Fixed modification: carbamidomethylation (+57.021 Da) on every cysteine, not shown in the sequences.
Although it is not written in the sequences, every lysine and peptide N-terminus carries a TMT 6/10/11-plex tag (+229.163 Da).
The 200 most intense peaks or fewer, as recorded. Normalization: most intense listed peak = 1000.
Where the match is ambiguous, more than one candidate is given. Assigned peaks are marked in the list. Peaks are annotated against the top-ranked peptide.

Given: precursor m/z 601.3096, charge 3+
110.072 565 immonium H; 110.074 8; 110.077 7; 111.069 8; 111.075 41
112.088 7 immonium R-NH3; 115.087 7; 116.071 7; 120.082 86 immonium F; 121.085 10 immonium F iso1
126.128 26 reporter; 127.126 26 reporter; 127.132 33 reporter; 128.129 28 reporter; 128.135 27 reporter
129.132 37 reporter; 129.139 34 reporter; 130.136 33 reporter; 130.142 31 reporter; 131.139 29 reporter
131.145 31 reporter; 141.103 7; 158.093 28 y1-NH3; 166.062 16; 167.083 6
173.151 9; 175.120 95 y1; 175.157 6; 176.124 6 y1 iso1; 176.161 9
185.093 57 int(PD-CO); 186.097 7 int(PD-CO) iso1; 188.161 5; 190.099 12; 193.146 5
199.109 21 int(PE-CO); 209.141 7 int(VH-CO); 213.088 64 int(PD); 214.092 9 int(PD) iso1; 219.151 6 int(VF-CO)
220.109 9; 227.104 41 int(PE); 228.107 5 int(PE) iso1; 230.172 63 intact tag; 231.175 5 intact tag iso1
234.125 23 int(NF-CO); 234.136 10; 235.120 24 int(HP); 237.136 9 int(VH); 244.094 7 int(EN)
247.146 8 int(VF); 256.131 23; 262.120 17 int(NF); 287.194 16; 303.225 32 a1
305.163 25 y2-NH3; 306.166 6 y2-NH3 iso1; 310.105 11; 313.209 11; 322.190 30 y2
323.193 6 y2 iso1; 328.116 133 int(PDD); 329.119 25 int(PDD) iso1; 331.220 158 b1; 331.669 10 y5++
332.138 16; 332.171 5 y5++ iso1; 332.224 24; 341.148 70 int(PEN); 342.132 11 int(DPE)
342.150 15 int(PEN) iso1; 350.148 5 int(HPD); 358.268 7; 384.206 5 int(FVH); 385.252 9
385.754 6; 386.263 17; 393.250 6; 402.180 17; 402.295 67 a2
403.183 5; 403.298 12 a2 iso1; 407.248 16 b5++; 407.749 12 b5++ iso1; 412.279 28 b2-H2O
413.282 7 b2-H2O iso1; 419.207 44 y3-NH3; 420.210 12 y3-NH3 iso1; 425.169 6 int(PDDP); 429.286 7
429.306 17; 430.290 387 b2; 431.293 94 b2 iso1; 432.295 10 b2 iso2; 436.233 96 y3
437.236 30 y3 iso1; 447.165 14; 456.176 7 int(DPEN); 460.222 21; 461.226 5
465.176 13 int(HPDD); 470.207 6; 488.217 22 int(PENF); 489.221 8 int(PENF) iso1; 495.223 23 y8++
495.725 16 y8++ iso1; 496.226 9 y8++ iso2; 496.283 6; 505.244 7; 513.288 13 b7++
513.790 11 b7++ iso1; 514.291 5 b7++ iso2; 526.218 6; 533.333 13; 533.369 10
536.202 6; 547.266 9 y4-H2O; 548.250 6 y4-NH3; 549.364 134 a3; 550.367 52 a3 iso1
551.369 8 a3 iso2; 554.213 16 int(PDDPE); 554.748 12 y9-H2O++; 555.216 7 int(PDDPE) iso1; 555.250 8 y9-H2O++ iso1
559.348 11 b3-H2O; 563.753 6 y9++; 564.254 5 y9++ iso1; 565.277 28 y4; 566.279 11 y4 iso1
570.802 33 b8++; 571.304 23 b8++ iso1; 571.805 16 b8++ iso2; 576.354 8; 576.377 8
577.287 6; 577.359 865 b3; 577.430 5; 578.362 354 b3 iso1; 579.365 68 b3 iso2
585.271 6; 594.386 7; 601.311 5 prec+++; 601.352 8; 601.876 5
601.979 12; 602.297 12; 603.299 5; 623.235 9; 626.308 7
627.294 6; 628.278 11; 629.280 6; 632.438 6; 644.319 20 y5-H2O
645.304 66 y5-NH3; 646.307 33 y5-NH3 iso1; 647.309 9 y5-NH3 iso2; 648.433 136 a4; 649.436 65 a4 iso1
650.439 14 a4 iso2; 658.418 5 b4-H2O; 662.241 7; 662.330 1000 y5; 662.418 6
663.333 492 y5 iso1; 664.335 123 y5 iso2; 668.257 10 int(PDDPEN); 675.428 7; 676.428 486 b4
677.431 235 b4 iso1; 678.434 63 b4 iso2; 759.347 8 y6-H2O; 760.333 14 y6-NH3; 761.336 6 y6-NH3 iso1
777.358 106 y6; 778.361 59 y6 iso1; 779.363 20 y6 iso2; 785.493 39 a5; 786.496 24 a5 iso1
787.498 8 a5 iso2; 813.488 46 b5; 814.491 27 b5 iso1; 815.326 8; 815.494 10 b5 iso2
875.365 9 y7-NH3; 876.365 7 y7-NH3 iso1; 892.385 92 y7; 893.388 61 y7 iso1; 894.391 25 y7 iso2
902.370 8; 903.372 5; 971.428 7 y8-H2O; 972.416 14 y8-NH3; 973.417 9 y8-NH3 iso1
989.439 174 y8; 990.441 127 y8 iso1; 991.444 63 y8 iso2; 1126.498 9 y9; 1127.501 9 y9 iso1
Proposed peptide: TVFVHPDDPENFR (99%)
Modified residues: only the fixed ones | Matched intensity: 93% | Bonds covered: 12 of 12 | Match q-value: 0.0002

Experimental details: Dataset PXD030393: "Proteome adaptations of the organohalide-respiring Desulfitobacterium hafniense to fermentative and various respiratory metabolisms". The sample material stems from Desulfitobacterium hafniense DCB-2. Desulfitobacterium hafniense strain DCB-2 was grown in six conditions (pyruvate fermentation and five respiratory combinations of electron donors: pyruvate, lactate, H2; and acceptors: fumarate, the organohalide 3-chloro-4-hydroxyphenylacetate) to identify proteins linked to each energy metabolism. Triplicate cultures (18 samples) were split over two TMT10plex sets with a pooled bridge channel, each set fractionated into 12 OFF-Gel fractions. For digestion, trypsin was used. These are HCD spectra acquired on Orbitrap Fusion Lumos.